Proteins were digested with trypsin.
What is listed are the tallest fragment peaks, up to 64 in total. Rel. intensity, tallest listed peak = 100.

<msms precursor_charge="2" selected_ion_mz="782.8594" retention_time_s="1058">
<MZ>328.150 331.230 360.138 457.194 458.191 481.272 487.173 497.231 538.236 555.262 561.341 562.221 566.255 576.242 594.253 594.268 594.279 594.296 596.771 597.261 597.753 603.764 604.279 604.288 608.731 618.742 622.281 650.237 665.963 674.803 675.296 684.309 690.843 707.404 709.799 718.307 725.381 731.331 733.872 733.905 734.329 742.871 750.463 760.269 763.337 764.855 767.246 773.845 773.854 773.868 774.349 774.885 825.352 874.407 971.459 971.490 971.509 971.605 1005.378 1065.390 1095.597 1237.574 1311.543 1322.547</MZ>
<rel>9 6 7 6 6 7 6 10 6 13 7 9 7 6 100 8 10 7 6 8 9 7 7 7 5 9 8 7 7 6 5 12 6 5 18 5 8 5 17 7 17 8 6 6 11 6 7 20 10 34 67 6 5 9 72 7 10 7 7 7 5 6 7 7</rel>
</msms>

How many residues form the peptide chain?
Residues: 13.

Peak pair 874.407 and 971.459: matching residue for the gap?
With a residue mass of 97.053, proline (P) matches the gap of 97.052.

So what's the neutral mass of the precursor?
By the relation M = (m/z − 1.00728) × 2, M is 1563.704 Da.

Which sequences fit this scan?
PTEEHPAY(ph)TQIAK [confident, 99%]

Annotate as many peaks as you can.
594.253: b5
971.459: y8
774.349: prec-NH3^2+
709.799: b12^2+
733.872: prec-H3PO4^2+
734.329: y12^2+
773.854: prec-H2O^2+
328.150: b3
874.407: y7
566.255: a5
1005.378: b8
360.138: internal-TEE
457.194: b4
576.242: b5-H2O
331.230: y3
1237.574: y10
674.803: y11-H2O^2+
675.296: y11-NH3^2+
608.731: b10-H2O^2+

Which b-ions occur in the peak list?
b3, b4, b5, b8 and b12.

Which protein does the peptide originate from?
Secretory carrier-associated membrane protein 1 (SCAMP1, O15126), residues 66 to 78.

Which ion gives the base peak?
m/z 594.253 is assigned as b5, that is, the first 5 residues (PTEEH), charge 1+.

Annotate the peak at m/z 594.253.
Peak m/z 594.253 -> b5: the first 5 residues (PTEEH), charge 1+.